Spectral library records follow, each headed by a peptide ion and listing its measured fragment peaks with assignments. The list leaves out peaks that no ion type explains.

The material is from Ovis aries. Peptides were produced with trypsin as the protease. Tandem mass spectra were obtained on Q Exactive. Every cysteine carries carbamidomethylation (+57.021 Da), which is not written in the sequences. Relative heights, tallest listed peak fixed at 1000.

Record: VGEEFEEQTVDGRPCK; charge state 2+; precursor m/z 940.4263
(1318.630, 225) = y11
(1189.569, 491) = y10
(1060.523, 172) = y9
(932.461, 656) = y8
(831.418, 140) = y7
(732.347, 574) = y6
(715.319, 113) = y6-NH3
(617.324, 1000) = y5
(415.185, 102) = b4
(404.199, 115) = y3
(316.114, 162) = internal GEE
(307.145, 100) = y2
(286.142, 109) = b3
(277.119, 110) = internal EF
(187.071, 144) = internal GE
(147.113, 77) = y1
Reliability: almost certain

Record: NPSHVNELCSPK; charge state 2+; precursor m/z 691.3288
(1170.554, 62) = y10
(1083.522, 567) = y9
(946.461, 379) = y8
(929.444, 207) = y8-NH3
(847.398, 439) = y7
(682.820, 44) = precursor-NH3²⁺
(604.315, 51) = y5
(491.229, 100) = y4
(436.196, 52) = b4
(418.181, 37) = b4-H2O
(331.198, 141) = y3
(324.168, 292) = internal SHV
(244.166, 366) = y2
(237.135, 96) = internal HV
(226.155, 94) = y2-H2O
(225.099, 1000) = internal SH
(212.104, 191) = b2
(209.140, 104) = internal HV-CO
(207.087, 39) = internal SH-H2O
(197.104, 79) = internal SH-CO
(195.077, 91) = b2-NH3
(147.113, 130) = y1
(129.103, 138) = y1-H2O
(110.072, 331) = immonium H
Reliability: almost certain